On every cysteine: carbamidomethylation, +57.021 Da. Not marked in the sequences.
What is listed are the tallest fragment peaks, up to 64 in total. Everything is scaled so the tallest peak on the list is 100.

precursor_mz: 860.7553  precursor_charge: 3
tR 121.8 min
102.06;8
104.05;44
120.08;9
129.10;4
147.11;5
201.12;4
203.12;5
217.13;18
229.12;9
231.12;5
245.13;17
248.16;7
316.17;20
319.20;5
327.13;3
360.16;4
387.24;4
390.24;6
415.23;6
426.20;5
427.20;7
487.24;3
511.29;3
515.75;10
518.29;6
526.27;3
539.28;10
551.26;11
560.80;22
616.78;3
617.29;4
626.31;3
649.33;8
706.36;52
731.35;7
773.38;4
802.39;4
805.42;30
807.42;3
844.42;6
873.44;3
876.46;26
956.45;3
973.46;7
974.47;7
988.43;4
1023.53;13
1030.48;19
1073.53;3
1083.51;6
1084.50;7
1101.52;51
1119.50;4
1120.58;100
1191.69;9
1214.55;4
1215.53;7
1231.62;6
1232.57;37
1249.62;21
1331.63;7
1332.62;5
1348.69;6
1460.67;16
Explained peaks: imm(E) at 102.06 | imm(M) at 104.05 | imm(F) at 120.08 | y1-H2O at 129.10 | y1 at 147.11 | int VE-CO at 201.12 | int MV-CO at 203.12 | int PF-CO at 217.13 | int VE at 229.12 | int MV at 231.12 | int PF at 245.13 | y2 at 248.16 | y6-H2O²⁺ at 316.17 | y3 at 319.20 | int PDN at 327.13 | int MVE at 360.16 | y4 at 390.24 | int PFAV at 415.23 | int PDNV at 426.20 | a5 at 511.29 | y5 at 518.29 | b5 at 539.28 | y11²⁺ at 560.80 | b6 at 626.31 | y6 at 649.33 | y7 at 706.36 | b7 at 773.38 | y8 at 805.42 | b8 at 844.42 | y9 at 876.46 | b9 at 973.46 | b9+i at 974.47 | y10 at 1023.53 | b10 at 1030.48 | a11 at 1073.53 | b11-H2O at 1083.51 | b11 at 1101.52 | y11 at 1120.58 | b12-H2O at 1214.55 | b12-NH3 at 1215.53 | y12-H2O at 1231.62 | b12 at 1232.57 | y12 at 1249.62 | b13 at 1331.63 | y13 at 1348.69 | b14 at 1460.67
Leading candidate: LPDNVSFAEGAMVEPFAVGMQAATK
Reliability: 90%
Other contenders: PLDNVSFAEGAMVEPFAVGMQAATK (confidence 10%)
Calculated mass: 2579.2400 Da
Bond coverage: 20 of 24
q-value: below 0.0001
Stretches of unproven order: L1-V5

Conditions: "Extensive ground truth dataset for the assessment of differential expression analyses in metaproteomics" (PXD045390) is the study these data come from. enzyme=trypsin. MS/MS on Orbitrap Exploris 480, fragmentation by HCD.